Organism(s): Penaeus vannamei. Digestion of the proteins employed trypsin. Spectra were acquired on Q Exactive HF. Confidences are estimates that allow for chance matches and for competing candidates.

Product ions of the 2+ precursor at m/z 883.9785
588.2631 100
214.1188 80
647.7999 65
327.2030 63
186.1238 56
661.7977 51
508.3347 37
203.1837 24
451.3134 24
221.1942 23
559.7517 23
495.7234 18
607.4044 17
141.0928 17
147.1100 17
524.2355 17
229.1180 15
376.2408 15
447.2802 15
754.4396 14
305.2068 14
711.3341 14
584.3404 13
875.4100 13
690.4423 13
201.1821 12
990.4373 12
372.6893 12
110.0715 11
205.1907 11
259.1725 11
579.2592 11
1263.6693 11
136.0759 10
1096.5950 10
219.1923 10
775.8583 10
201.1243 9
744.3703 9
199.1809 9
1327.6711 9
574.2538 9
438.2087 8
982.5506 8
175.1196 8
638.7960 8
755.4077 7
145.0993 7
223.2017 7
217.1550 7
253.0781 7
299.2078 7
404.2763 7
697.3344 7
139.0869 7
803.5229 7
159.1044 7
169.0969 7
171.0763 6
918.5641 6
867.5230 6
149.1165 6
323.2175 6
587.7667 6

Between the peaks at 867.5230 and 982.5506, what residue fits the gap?
Spacing 115.0276 -> aspartate (D), residue mass 115.0269.

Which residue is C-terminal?
Residue: lysine (K).

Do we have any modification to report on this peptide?
Yes. The peptide carries the following: oxidation on M10 and an iTRAQ 8-plex tag on K13.

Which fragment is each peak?
b(2) (214.1188), b(3) (327.2030), a(2) (186.1238), y(2) (508.3347), y(1) (451.3134), y(3) (607.4044), y(4) (754.4396), y(4)-CH4SO (690.4423), y(9)-CH4SO (1263.6693), y(9) (1327.6711), y(6) (982.5506), a(3) (299.2078), y(5)-CH4SO (803.5229), y(5) (867.5230)

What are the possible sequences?
NVLIDTEDIM[Oxidation]VGK[iTRAQ8plex]
Assignment confidence: almost certain